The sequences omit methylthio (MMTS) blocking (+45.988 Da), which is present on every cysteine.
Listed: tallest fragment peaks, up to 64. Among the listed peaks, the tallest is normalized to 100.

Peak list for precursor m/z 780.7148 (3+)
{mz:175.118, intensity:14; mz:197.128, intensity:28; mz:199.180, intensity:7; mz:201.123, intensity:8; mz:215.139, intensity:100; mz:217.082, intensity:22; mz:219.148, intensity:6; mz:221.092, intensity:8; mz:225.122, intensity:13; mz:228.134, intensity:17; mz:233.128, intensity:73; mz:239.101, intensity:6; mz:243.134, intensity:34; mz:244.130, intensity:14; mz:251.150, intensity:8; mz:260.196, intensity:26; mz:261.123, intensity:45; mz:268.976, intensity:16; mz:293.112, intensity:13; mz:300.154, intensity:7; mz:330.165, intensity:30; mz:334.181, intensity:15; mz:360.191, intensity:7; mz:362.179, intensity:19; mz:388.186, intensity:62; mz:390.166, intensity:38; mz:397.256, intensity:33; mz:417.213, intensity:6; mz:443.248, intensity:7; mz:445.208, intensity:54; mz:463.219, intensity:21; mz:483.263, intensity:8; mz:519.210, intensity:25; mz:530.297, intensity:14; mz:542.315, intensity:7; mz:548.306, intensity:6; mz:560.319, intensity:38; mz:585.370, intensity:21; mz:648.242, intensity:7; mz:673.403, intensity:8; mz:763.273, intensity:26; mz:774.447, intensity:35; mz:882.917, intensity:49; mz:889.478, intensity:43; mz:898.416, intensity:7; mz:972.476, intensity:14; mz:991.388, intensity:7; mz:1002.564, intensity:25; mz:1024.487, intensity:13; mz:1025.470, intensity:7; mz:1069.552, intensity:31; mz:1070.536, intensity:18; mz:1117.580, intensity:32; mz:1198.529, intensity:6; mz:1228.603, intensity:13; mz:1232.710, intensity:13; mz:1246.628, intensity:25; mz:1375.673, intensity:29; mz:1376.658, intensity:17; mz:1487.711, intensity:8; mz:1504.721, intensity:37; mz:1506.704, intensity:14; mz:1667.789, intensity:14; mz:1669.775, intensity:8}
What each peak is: 260.20: y2; 397.26: y3; 560.32: y4; 673.40: y5; 774.45: y6; 889.48: y7; 1002.56: y8; 1117.58: y9; 1246.63: y10; 1375.67: y11; 1504.72: y12; 1667.79: y13; 882.92: y14^2; 243.13: b2; 463.22: b4; 225.12: b2-H2O; 388.19: b3-H2O; 445.21: b4-H2O; 215.14: a2; 217.08: internal DT; 221.09: internal YG; 233.13: internal PY-CO; 251.15: internal HL; 261.12: internal PY; 293.11: internal YE; 330.17: internal LDT; 390.17: internal PYE; 443.25: internal LDTI; 519.21: internal PYEE; 763.27: internal PYEEED
Candidate sequences:
* ELYGIPYEEEDLDTIYHLK (high, 99%)
Modifications: none
Chemical formula: C108H158N22O36
Monoisotopic mass: 2339.1209 Da
Cleavages seen: 15 of 18
Source protein: Arginyl-tRNA--protein transferase 1 (ATE1, P16639)
Residues: 396-414
Species: Saccharomyces cerevisiae

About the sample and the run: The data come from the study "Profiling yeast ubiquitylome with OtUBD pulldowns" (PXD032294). Sample species: Saccharomyces cerevisiae. The sample: material: whole cell lysate, affinity pulldown eluate; medium: YPD; time: mid-exponential phase. Protein digestion was performed with trypsin. The experiment used Q Exactive as its mass spectrometer.